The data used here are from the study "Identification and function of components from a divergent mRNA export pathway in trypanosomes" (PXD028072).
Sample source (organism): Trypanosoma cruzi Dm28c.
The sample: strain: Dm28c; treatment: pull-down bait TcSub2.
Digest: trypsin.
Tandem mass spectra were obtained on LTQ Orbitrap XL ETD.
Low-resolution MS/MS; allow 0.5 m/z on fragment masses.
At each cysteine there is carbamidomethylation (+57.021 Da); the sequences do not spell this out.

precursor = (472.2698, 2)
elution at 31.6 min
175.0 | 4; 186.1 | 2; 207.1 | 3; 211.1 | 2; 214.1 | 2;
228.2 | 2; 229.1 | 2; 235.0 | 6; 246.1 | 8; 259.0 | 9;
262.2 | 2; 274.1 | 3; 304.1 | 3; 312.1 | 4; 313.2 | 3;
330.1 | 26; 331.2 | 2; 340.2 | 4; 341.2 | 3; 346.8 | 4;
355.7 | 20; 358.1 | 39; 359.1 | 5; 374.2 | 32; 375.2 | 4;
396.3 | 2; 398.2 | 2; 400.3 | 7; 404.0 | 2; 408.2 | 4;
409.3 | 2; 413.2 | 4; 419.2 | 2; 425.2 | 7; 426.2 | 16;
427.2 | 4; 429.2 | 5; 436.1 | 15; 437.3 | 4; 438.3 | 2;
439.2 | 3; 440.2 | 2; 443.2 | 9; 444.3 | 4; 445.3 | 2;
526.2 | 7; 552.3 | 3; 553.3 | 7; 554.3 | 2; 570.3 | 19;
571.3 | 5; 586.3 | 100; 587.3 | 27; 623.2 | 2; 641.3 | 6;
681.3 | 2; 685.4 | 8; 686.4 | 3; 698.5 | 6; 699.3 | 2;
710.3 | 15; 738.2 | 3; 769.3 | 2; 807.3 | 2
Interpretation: GSNVLVQAR
Estimated probability: 99%
Also possible: none
Formula: C39H70N14O13; Theoretical neutral mass: 942.5247 Da; Mass error: +0.4 ppm; Share of listed intensity explained: 63%; Bonds covered: 5 of 8; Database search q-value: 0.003; Protein match: RNA helicase (TCDM_07268, V5BEY7); Species: Trypanosoma cruzi; Measured neutral mass: 942.525 Da; Order taken from the database: G1-N3, L5-V6
Annotated peaks:
m/z 175.0: y1
m/z 246.1: y2
m/z 259.0: b3
m/z 330.1: a4
m/z 340.2: b4-H2O
m/z 358.1: b4
m/z 359.1: b4 iso1
m/z 374.2: y3
m/z 375.2: y3 iso1
m/z 443.2: a5
m/z 552.3: b6-H2O
m/z 553.3: b6-NH3
m/z 554.3: b6-NH3 iso1
m/z 570.3: b6
m/z 571.3: b6 iso1
m/z 586.3: y5
m/z 587.3: y5 iso1
m/z 685.4: y6
m/z 686.4: y6 iso1
m/z 698.5: b7
m/z 699.3: b7 iso1
m/z 769.3: b8